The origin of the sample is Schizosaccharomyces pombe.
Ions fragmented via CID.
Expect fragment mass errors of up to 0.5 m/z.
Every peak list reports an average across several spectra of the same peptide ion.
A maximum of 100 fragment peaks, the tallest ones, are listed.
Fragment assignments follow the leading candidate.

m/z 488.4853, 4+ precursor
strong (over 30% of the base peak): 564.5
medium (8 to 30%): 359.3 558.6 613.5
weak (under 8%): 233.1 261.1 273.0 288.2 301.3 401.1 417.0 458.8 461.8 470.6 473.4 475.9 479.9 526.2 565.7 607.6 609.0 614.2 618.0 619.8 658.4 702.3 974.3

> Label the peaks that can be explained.
359.3: y5++
473.4: y7++ +ID
526.2: y13+++
564.5: y14+++ +D
613.5: y15+++ +F
261.1: b2 +LF
618.0: b11++
233.1: a2
558.6: y14-H2O+++ or y14-NH3+++

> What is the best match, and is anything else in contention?
LFDSDKDNAIDYHELR (very strong, 99%)

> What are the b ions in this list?
b2 and b11.

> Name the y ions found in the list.
y5, y7, y13, y14 and y15.

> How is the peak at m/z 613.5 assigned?
Assignment for m/z 613.5: y15+++, i.e. the last 15 residues (FDSDKDNAIDYHELR), charge 3+.